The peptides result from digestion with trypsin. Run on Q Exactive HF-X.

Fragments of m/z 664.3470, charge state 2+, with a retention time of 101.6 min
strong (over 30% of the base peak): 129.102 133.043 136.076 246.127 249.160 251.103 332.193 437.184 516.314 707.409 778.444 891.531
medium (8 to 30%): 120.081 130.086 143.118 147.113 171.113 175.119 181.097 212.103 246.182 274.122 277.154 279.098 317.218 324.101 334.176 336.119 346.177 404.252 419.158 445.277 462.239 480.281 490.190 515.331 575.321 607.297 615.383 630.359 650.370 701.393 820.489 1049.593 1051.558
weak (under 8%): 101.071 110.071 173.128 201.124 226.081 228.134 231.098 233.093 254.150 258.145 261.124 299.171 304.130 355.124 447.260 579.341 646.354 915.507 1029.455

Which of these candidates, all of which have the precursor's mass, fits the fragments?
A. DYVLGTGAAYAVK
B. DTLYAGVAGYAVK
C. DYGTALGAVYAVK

(C)
Looking at matched b and y ions, we get 6 for A, 5 for B and 10 for C.

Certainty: very strong
Ion assignments:
ion	m/z
y1	147.113
y2	246.182
y3	317.218
y4	480.281
y7	707.409
y8	820.489
y9	891.531
y11	1049.593
b2	279.098
b3	336.119
y1-H2O	129.102
y1-NH3	130.086
b4-H2O	419.158
b5-H2O	490.190
a2	251.103
int. GAV	228.134
int. AVY	334.176
imm. Y	136.076